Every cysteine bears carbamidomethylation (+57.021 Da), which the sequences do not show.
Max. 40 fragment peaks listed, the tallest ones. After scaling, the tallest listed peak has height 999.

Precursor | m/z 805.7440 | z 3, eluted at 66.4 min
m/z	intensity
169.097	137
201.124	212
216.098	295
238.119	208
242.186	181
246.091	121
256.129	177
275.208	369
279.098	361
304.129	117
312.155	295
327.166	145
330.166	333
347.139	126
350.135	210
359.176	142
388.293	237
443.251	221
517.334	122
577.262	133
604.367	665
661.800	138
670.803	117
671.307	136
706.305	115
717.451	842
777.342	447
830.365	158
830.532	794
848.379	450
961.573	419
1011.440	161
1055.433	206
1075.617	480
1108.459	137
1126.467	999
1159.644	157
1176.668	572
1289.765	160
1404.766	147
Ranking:
1) APGTYSAEAYDITNMIISEIKK (90%)
2) PAGTYSAEAYDITNMIISEIKK (10%)
These differ by one swap of neighbours.
Elemental formula: C107H171N25O36S
Error: +2.6 ppm
Cleavages seen: 16 of 21
Measured neutral mass: 2414.210 Da
Fragment annotation, assuming the first:
169.097 → b2+
201.124 → internal IS
216.098 → internal TN
238.119 → internal PGT-H2O
242.186 → internal IK
246.091 → internal NM
256.129 → internal PGT
275.208 → y2+
279.098 → internal YD
312.155 → internal DIT-H2O
327.166 → b4+
330.166 → internal DIT
347.139 → internal TNM
350.135 → internal AYD
359.176 → internal NMI
388.293 → y3+
443.251 → internal IISE
517.334 → y4+
577.262 → b6+
604.367 → y5+
717.451 → y6+
777.342 → b8+
830.365 → b9-H2O+
830.532 → y7+
848.379 → b9+
961.573 → y8+
1011.440 → b10+
1075.617 → y9+
1108.459 → b11-H2O+
1126.467 → b11+
1159.644 → y10-NH3+
1176.668 → y10+
1404.766 → y12+

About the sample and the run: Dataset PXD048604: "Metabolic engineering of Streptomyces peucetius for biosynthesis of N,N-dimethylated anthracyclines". The sample was sourced from Streptomyces peucetius subsp. caesius. Protease for the digest: trypsin. Fragmentation by HCD; spectra measured on Q Exactive HF.